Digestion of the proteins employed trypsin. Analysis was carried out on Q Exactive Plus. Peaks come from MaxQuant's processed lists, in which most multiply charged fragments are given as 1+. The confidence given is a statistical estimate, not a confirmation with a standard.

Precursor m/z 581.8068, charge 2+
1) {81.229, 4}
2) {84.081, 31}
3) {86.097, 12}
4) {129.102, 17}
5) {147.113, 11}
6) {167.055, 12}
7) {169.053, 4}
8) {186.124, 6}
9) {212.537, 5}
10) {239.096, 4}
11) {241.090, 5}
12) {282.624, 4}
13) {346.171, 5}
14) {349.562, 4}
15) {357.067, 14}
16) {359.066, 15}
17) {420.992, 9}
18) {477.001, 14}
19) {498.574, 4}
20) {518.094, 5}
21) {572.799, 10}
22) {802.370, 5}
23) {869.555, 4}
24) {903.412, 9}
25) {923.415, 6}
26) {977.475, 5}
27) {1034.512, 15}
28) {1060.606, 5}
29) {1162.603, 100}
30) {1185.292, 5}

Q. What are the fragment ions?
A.
147.113,y1
1034.512,y10
186.124,b2
802.370,b8
903.412,b9
129.102,y1-18
572.799,prec-18^2+
1162.603,prec
84.081,immonium K-17
86.097,immonium L/I

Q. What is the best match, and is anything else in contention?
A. KGTSGNEQTIK
Match probability: 99%
Could also be: none found

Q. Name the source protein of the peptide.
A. DUF4249 domain-containing protein (SAMN05444388_103134, A0A1M5KLZ8), residues 53 to 63.

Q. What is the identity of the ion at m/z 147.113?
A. m/z 147.113 is assigned as y1, that is, the last residue (K), charge 1+.